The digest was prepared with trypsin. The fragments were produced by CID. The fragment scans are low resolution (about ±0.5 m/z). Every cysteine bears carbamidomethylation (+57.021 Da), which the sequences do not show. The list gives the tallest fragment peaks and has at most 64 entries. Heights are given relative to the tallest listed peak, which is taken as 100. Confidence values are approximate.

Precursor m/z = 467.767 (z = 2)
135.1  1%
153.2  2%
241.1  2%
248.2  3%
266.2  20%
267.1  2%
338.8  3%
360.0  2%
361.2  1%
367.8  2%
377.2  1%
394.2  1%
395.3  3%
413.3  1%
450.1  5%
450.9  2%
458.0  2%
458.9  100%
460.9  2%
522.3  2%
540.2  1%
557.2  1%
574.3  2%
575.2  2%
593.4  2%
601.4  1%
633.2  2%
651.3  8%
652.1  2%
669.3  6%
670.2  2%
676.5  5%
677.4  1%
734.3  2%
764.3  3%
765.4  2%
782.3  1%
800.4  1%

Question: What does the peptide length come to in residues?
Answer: 7 residues in total.

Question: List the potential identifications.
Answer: EEFK(+6)ELK(+6) (99%)

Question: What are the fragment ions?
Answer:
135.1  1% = none
153.2  2% = y1
241.1  2% = b2-H2O
248.2  3% = y2-H2O
266.2  20% = y2
267.1  2% = none
338.8  3% = y5^2
360.0  2% = none
361.2  1% = none
367.8  2% = none
377.2  1% = none
394.2  1% = none
395.3  3% = y3
413.3  1% = none
450.1  5% = none
450.9  2% = none
458.0  2% = none
458.9  100% = p-H2O^2
460.9  2% = none
522.3  2% = b4-H2O
540.2  1% = none
557.2  1% = none
574.3  2% = none
575.2  2% = none
593.4  2% = none
601.4  1% = none
633.2  2% = none
651.3  8% = b5-H2O
652.1  2% = b5-H2O M+1
669.3  6% = b5
670.2  2% = b5 M+1
676.5  5% = y5
677.4  1% = y5 M+1
734.3  2% = none
764.3  3% = b6-H2O
765.4  2% = none
782.3  1% = none
800.4  1% = none

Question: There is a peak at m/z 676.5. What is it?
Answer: Ion y5 is the peak at m/z 676.5: the last 5 residues (FKELK), charge 1+.

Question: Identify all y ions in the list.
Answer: y1, y2, y3 and y5.

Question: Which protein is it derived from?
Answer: Prelamin-A/C (Lmna, P48678), residues 111 to 117.

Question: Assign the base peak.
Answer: m/z 458.9 = p-H2O^2; the whole peptide after loss of water.